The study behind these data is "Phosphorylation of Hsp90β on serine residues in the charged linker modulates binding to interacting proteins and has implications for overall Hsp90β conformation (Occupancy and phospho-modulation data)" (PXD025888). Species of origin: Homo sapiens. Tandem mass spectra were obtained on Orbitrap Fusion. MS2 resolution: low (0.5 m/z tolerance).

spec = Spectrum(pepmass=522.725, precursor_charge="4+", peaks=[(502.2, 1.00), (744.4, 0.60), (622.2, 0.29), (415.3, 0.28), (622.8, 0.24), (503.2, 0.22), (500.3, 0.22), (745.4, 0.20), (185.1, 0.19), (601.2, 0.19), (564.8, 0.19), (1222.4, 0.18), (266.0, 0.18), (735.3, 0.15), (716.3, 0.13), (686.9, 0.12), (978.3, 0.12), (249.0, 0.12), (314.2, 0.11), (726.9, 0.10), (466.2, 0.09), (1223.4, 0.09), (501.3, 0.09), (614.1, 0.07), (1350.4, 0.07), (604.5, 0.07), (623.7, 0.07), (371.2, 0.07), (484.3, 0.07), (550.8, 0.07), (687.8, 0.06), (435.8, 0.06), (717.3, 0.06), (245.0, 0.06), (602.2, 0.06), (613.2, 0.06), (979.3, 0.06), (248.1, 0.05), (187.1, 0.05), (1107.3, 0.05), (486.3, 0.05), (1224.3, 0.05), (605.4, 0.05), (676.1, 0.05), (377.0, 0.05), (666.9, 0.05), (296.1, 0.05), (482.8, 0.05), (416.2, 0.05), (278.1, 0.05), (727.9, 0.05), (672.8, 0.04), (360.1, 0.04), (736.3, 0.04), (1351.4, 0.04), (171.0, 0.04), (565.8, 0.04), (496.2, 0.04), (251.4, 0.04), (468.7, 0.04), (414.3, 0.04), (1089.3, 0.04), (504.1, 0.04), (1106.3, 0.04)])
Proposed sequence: HQGHR(+10)DEEEDEDVSTER(+10)
P(correct): 99%
Backbone bonds with an ion: 10 of 16; Order not shown by the fragments: H1-Q2, G3-E7, S14-T15
Peak assignments: y1 = 185.1; y2 = 314.2; y4 = 502.2; y5 = 601.2; y6 = 716.3; y9 = 1089.3; b2 = 266.0; b7++ = 435.8; b8++ = 500.3; b9++ = 564.8; b10++ = 622.2; b11++ = 686.9; b12++ = 744.4; y2-H2O = 296.1; y4-H2O = 484.3; b2-H2O = 248.1; b2-NH3 = 249.0; b10-H2O++ = 613.2; b12-H2O++ = 735.3; y3 or b10+++ = 415.3; y4 iso1 = 503.2; y5 iso1 = 602.2; y6 iso1 = 717.3